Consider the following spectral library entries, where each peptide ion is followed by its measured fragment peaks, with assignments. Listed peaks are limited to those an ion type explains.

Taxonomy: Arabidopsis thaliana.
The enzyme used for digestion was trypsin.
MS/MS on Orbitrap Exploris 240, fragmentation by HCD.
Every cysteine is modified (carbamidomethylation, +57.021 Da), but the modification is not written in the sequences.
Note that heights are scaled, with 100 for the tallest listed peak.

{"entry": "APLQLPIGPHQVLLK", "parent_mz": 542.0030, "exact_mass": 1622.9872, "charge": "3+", "peaks": {"110.072": [40.6, "imm. H"], "129.103": [80.2, "y1-H2O"], "130.087": [43.9, "y1-NH3"], "141.103": [100.0, "a2"], "147.113": [72.3, "y1"], "169.098": [68.9, "b2"], "260.198": [19.6, "y2"], "282.183": [10.1, "b3"], "339.205": [32.2, "int(PLQ)"], "446.275": [16.1, "y8++"], "551.343": [67.2, "y10++"], "607.888": [23.3, "y11++"], "663.405": [28.1, "y12-NH3++"], "834.521": [10.0, "y7"], "891.550": [29.4, "y8"], "1101.679": [51.6, "y10"]}}
Probability: 0.99

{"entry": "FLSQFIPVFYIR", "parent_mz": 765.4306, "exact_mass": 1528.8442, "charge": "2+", "peaks": {"120.081": [59.2, "imm. F"], "136.076": [12.2, "imm. Y"], "169.134": [7.3, "int(PV-CO)"], "173.129": [2.7, "int(LS-CO)"], "175.120": [13.7, "y1"], "183.150": [10.9, "int(IP-CO)"], "197.129": [13.1, "int(PV)"], "201.125": [4.0, "int(LS)"], "211.145": [5.7, "int(IP)"], "216.099": [25.2, "int(SQ)"], "233.166": [45.3, "a2"], "261.161": [25.3, "b2"], "276.135": [4.6, "int(QF)"], "310.212": [4.0, "int(IPV)"], "311.173": [2.7, "int(LSQ-H2O)"], "329.186": [5.2, "int(LSQ)"], "330.185": [3.4, "b3-H2O"], "344.199": [3.0, "int(PVF)"], "345.158": [2.8, "int(SQF-H2O)"], "348.194": [6.0, "b3"], "363.167": [17.0, "int(SQF)"], "448.256": [3.2, "a4"], "451.268": [3.2, "y3"], "458.238": [3.8, "b4-H2O"], "476.251": [7.1, "b4"], "507.263": [3.6, "int(PVFY)"], "598.340": [4.6, "y4"], "623.320": [5.8, "b5"], "777.436": [4.7, "y6-NH3"], "794.461": [100.0, "y6"], "907.546": [26.0, "y7"], "1054.611": [28.5, "y8"], "1182.671": [7.1, "y9"], "1269.702": [25.0, "y10"]}}
Probability: 0.99